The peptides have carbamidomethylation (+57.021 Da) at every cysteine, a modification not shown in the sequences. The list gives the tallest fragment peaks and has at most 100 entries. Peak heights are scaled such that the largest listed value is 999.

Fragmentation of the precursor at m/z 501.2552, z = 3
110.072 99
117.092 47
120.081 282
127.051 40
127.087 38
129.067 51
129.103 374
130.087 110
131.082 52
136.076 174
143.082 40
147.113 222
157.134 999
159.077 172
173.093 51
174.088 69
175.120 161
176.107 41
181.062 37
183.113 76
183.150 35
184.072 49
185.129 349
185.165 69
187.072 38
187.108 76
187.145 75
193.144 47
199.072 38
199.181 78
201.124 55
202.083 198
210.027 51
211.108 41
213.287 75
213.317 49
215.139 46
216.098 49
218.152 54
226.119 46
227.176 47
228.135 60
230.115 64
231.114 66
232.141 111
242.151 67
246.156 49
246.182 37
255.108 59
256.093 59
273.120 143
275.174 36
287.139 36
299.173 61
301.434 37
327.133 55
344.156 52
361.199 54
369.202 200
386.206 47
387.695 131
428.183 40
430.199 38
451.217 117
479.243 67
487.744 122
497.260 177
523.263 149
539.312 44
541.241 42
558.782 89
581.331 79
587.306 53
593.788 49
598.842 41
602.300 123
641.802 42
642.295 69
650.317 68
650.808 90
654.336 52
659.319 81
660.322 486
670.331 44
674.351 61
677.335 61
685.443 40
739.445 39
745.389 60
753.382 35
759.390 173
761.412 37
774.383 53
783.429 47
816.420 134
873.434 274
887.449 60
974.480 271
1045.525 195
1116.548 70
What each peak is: [(175.12, "y1 +R"), (232.14, "y2 +G"), (369.20, "y3 +H"), (497.26, "y4 +Q"), (660.32, "y5 +Y"), (759.39, "y6 +V"), (873.43, "y7 +N"), (974.48, "y8 +T"), (487.74, "y8^2"), (1045.53, "y9 +A"), (523.26, "y9^2"), (1116.55, "y10 +A"), (558.78, "y10^2"), (602.30, "y11^2 +S"), (659.32, "y12^2 +N"), (185.13, "b2 +AL"), (299.17, "b3 +N"), (386.21, "b4 +S"), (593.79, "y11-NH3^2"), (650.32, "y12-H2O^2"), (650.81, "y12-NH3^2"), (157.13, "a2"), (131.08, "internal SA-CO"), (143.08, "internal AA"), (159.08, "internal SA"), (173.09, "internal AT"), (174.09, "internal NS-CO"), (184.07, "internal NS-H2O"), (202.08, "internal NS"), (216.10, "internal TN"), (228.14, "internal LN"), (230.12, "internal SAA"), (255.11, "internal NSA-H2O"), (273.12, "internal NSA"), (344.16, "internal NSAA"), (110.07, "immonium H"), (136.08, "immonium Y")]
Top hit: ALNSAATNVYQHGR
Reliability: secure
Modifications: none; Formula: C63H100N22O21; Calculated mass: 1500.7433 Da; Share of listed intensity explained: 57%; Backbone bonds with an ion: 12 of 13; Protein match: Transmembrane protein 245 isoform X1 (tmem245, A0A8M1PSG2); Protein's organism: Danio rerio; Neutral mass: 1500.744 Da; Order taken from the database: A1-L2

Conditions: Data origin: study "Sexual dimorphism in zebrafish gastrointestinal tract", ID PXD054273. Material from Danio rerio was analysed. Experimental condition: material: gastrointestinal tract. Enzyme used for proteolysis: trypsin. Which instrument and fragmentation? Q Exactive HF and HCD.